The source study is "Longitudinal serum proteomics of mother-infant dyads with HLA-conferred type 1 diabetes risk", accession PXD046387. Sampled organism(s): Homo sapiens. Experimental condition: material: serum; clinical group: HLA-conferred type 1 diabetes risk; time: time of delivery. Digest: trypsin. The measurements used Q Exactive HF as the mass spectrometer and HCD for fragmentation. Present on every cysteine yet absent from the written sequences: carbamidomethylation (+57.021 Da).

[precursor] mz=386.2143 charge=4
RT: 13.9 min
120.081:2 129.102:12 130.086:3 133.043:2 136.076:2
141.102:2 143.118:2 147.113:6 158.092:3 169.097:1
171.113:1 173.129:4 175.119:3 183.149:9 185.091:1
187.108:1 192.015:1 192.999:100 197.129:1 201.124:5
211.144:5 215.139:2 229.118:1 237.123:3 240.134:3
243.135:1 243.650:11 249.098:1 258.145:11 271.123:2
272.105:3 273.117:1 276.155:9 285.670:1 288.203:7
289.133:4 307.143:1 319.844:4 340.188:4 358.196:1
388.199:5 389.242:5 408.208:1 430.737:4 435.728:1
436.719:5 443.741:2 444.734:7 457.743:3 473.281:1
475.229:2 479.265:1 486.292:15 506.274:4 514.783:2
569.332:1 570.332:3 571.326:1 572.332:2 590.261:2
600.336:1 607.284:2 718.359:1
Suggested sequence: CKVSN[+0.9840]KGLPAPIEK
Reliability: 98%
Modifications: deamidation on N5
Mass error: -0.1 ppm
Explained intensity: 34%
Bonds covered: 10 of 13
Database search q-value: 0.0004
From protein: Immunoglobulin heavy constant gamma 2 (IGHG2, P01859)
Protein's organism: Homo sapiens
Order not shown by the fragments: C1-K2, G7-L8, P9-A10
Ions assigned:
  129.102 y1-H2O
  130.086 y1-NH3
  133.043 a1
  147.113 y1
  229.118 b4-H2O²⁺
  243.650 y4²⁺
  258.145 y2-H2O
  271.123 b2-H2O
  272.105 b2-NH3
  276.155 y2
  289.133 b2
  340.188 internal-PIE
  388.199 b3
  389.242 y3
  435.728 b8-H2O²⁺
  444.734 b8²⁺
  475.229 b4
  486.292 y4
  590.261 b5
  718.359 b6